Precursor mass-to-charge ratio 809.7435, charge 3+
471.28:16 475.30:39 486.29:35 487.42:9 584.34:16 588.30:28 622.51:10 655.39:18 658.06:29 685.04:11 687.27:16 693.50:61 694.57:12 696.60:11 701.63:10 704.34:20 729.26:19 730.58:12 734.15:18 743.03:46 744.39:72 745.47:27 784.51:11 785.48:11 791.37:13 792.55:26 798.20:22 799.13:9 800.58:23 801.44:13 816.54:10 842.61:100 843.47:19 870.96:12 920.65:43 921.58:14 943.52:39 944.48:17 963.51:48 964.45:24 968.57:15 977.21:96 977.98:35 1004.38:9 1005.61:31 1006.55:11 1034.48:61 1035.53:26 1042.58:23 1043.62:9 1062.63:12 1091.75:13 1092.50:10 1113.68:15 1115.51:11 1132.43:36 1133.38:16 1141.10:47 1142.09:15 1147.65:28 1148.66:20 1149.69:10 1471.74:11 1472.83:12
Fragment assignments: y5 = 475.30 | y6 +L = 588.30 | y7 +V = 687.27 | y8 +G = 744.39 | y10 +QA = 943.52 | y11 +V = 1042.58 | y12 +A = 1113.68 | y16++ = 730.58 | y23++ = 1092.50 | b12++ = 622.51 | b13++ +A = 658.06 | b14++ +A = 693.50 | b15++ +V = 743.03 | b17++ +QA = 842.61 | b19++ +GV = 920.65 | b20++ +L = 977.21 | b21++ +G = 1005.61 | b22++ +G = 1034.48 | b23++ +D = 1091.75 | b24++ +V = 1141.10 | b18++ or y19-H2O++ = 870.96 | y8 isotope = 745.47 | y10 isotope = 944.48 | y11 isotope = 1043.62
Leading candidate: KDVNPDEAVAM[Oxidation]GAAVQAGVLGGDVK (99%)
Modified residues: oxidation on M11
Molecular formula: C102H171N29O37S
Calculated mass: 2426.2111 Da
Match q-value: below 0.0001

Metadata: Species listed for the study: Bathymodiolus thermophilus and Bathymodiolus azoricus. Recorded for this sample: material: gill tissue. The digestion used trypsin. Fragment masses are of low resolution, good to about 0.5 m/z.